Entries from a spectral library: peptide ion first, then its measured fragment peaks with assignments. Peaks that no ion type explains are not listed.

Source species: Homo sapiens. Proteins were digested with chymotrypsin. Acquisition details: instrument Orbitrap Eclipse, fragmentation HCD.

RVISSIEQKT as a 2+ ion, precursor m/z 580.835
230.150 ... 3 y2-18
231.134 ... 2 y2-17
239.150 ... 14 b2-17
248.161 ... 19 y2
358.209 ... 6 y3-18
359.193 ... 6 y3-17
369.262 ... 5 b3
376.221 ... 4 y3
456.294 ... 3 b4
487.251 ... 2 y4-18
525.314 ... 3 b5-18
543.326 ... 19 b5
571.831 ... 16 p-18(2+)
572.325 ... 27 p-17(2+)
628.415 ... 20 a6
656.410 ... 41 b6
757.456 ... 19 a7
768.427 ... 3 b7-17
785.452 ... 100 b7
885.514 ... 19 a8
895.495 ... 3 b8-18
896.486 ... 4 b8-17
913.509 ... 81 b8
1041.602 ... 2 b9
Posterior probability: 0.99

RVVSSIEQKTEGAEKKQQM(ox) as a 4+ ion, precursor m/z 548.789
129.066 ... 4 int(GA)
166.053 ... 18 y1
239.149 ... 8 b2-17
240.098 ... 4 int(EQ-18)
258.108 ... 4 int(EQ)
276.101 ... 5 y2-18
339.683 ... 8 y5(2+)
355.246 ... 10 b3
405.147 ... 4 y3-17
424.268 ... 8 b4-18
431.886 ... 4 y11(3+)
442.277 ... 14 b4
468.235 ... 7 y8(2+)
474.578 ... 5 y12(3+)
487.251 ... 4 int(EQKT)
501.315 ... 11 a5
511.299 ... 21 b5-18
529.309 ... 100 b5
532.790 ... 31 p-64(4+)
533.041 ... 22 p-64(4+) M+1
544.284 ... 12 p-18(4+)
544.537 ... 19 p-17(4+)
544.785 ... 18 p-17(4+) M+1
564.817 ... 8 b10(2+)
574.771 ... 6 y10-17(2+)
583.280 ... 23 y10(2+)
614.397 ... 25 a6
620.329 ... 8 b11-18(2+)
629.341 ... 4 b11(2+)
629.838 ... 5 b11(2+) M+1
633.674 ... 4 b17(3+)
638.318 ... 4 y11-18(2+)
638.818 ... 6 y11-17(2+)
642.392 ... 59 b6
647.329 ... 19 y11(2+)
676.361 ... 9 b18(3+)
678.364 ... 11 y5
684.362 ... 5 b13-18(2+)
702.357 ... 8 y12-18(2+)
702.847 ... 18 y12-17(2+)
711.357 ... 14 y12(2+)
743.436 ... 9 a7
743.878 ... 8 y13-64(2+)
744.386 ... 9 y13-64(2+) M+1
748.890 ... 4 b14-18(2+)
757.902 ... 5 b14(2+)
766.877 ... 11 y13-18(2+)
767.372 ... 13 y13-17(2+)
771.436 ... 48 b7
775.878 ... 17 y13(2+)
776.383 ... 18 y13(2+) M+1
807.401 ... 8 y6
899.496 ... 25 b8
935.464 ... 7 y8
1064.506 ... 4 y9
1165.542 ... 7 y10
Posterior probability: 0.99

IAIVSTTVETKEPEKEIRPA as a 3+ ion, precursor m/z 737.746
157.133 ... 17 a2
173.128 ... 5 int(TV-28)
185.128 ... 37 b2
185.164 ... 14 int(IV-28)
187.107 ... 3 y2
201.123 ... 7 int(TV)
213.159 ... 5 int(IV)
230.149 ... 3 int(TK)
284.162 ... 4 y5-18(2+)
298.212 ... 21 b3
456.294 ... 14 y4
585.335 ... 4 y5
649.354 ... 8 y11(2+)
676.376 ... 6 b13-18(2+)
713.430 ... 8 y6
713.880 ... 14 y12(2+)
763.415 ... 17 y13(2+)
864.460 ... 19 y15(2+)
898.970 ... 5 y16-18(2+)
899.468 ... 9 y16-17(2+)
907.978 ... 100 y16(2+)
939.524 ... 64 y8
948.999 ... 8 y17-17(2+)
957.513 ... 55 y17(2+)
1014.054 ... 34 y18(2+)
1049.571 ... 21 y19(2+)
1068.568 ... 25 y9
1196.665 ... 14 y10
1297.708 ... 17 y11
1408.746 ... 4 y12-18
1426.754 ... 22 y12
Posterior probability: 0.99